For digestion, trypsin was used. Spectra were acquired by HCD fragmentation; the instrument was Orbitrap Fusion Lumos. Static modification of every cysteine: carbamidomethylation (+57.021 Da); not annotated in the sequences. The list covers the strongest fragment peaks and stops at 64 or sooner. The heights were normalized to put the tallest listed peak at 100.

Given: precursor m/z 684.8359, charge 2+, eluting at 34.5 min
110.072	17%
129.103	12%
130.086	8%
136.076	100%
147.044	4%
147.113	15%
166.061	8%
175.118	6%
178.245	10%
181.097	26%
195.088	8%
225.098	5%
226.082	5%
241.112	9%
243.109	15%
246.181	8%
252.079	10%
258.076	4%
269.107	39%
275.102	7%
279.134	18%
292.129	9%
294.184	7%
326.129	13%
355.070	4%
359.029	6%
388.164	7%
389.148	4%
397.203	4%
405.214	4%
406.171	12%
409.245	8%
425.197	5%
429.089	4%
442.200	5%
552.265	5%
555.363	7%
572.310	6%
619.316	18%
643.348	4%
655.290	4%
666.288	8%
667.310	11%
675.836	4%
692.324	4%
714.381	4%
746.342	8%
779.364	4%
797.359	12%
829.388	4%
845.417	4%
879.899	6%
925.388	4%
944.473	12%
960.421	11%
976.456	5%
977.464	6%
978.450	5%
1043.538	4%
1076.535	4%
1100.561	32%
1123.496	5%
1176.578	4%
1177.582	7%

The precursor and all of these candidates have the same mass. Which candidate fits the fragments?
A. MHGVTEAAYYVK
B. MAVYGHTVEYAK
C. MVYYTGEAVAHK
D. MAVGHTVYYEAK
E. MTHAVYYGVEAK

MHGVTEAAYYVK, listed as A.

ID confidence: secure
Peaks accounted for:
ion	m/z
Imm-H	110.072
y1-H2O+	129.103
y1-NH3+	130.086
Imm-Y	136.076
y1+	147.113
internal HG	195.088
a2+	241.112
y2+	246.181
b2+	269.107
b3+	326.129
a4+	397.203
y3+	409.245
b4+	425.197
y4+	572.310
y11++	619.316
y5+	643.348
b6+	655.290
precursor-H2O++	675.836
y6+	714.381
b8+	797.359
y8+	944.473
b9+	960.421
y9+	1043.538
y10+	1100.561
b10+	1123.496